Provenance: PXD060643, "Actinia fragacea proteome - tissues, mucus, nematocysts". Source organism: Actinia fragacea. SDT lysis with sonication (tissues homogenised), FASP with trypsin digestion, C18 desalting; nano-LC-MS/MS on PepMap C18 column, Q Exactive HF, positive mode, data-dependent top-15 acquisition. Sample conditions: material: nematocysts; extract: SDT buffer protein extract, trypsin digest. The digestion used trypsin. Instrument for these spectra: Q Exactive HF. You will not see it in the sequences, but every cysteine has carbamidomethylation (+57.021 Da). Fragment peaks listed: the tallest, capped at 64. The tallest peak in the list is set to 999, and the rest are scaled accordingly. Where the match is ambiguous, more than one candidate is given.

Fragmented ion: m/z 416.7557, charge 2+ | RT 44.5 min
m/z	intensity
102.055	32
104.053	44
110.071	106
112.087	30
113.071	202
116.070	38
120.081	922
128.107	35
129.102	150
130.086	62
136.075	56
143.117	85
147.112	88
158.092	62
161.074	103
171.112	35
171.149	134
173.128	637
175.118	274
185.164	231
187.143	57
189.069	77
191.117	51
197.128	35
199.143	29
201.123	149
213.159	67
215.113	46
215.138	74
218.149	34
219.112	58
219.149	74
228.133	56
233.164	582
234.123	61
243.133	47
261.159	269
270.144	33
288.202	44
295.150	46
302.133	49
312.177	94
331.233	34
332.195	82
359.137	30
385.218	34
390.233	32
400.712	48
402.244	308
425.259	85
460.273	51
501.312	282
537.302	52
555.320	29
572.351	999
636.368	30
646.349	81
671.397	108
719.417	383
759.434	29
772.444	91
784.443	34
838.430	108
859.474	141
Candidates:
1. IFAVGLGR: 65%
2. IFAVGIGR: 30%
These differ only by I and L, which have the same mass.
Assignments under the best match: 112.087 immonium R-NH3, 120.081 immonium F, 143.117 internal AV-CO, 158.092 y1-NH3, 171.112 internal AV, 175.118 y1, 191.117 internal FA-CO, 215.113 y2-NH3, 219.112 internal FA, 228.133 internal AVG, 233.164 a2, 261.159 b2, 332.195 b3, 385.218 y4-NH3, 402.244 y4, 501.312 y5, 555.320 y6-NH3, 572.351 y6, 719.417 y7
Probable co-eluting peptide: SLGMSTVFIHR, charge 3, m/z 416.56; its peaks: 201.123 b2, 312.177 y2, 425.259 y3, 671.397 y5, 772.444 y6, 859.474 y7